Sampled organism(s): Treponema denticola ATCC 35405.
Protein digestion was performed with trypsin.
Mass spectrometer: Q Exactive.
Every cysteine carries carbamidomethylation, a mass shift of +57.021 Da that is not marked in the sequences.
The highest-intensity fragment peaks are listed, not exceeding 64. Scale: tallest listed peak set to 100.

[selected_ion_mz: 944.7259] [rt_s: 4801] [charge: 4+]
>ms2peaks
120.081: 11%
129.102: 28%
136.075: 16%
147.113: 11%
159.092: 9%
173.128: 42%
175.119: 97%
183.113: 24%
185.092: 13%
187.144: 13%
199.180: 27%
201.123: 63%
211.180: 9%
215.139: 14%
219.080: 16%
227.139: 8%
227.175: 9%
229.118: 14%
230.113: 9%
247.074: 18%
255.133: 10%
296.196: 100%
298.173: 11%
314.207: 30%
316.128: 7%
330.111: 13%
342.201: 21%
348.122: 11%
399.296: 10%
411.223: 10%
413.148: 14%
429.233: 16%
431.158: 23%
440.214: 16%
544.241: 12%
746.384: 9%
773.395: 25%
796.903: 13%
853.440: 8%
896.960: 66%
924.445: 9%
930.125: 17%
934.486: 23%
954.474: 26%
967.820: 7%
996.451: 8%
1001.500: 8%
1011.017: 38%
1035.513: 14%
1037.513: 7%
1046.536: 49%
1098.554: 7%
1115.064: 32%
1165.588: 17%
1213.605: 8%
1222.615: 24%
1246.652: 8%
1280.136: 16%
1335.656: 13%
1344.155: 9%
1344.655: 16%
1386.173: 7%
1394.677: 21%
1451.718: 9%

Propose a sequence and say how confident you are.
1) ISLIDMTTLTQDNTHALDSITGTAFWRPAMLADR | firm, 99%

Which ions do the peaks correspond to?
120.081 -> imm F, 159.092 -> imm W, 173.128 -> a2, 175.119 -> y1, 183.113 -> b2-H2O, 187.144 -> int(TL-CO), 199.180 -> int(LI-CO), 201.123 -> b2, 215.139 -> int(TL), 219.080 -> int(DM-CO), 227.175 -> int(LI), 229.118 -> int(ID), 230.113 -> int(TQ), 247.074 -> int(DM), 296.196 -> b3-H2O, 314.207 -> b3, 330.111 -> int(DMT-H2O), 342.201 -> int(LID), 348.122 -> int(DMT), 429.233 -> int(SLID), 746.384 -> y13(2+), 773.395 -> y7, 796.903 -> y14(2+), 853.440 -> y15(2+), 896.960 -> y16(2+), 930.125 -> y25(3+), 954.474 -> y17(2+), 967.820 -> y26(3+), 1001.500 -> y27(3+), 1011.017 -> y18(2+), 1046.536 -> y19(2+), 1098.554 -> y9-NH3, 1115.064 -> y20(2+), 1165.588 -> y21(2+), 1222.615 -> y22(2+), 1280.136 -> y23(2+), 1344.155 -> y24(2+), 1344.655 -> y24(2+)+i, 1386.173 -> y25-NH3(2+), 1394.677 -> y25(2+)

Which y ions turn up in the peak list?
y1, y7, y13, y14, y15, y16, y17, y18, y19, y20, y21, y22, y23, y24, y25, y26 and y27.

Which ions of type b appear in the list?
b2 and b3.

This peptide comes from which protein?
Lipoprotein (TDE_1940, Q73LC5), residues 214 to 247.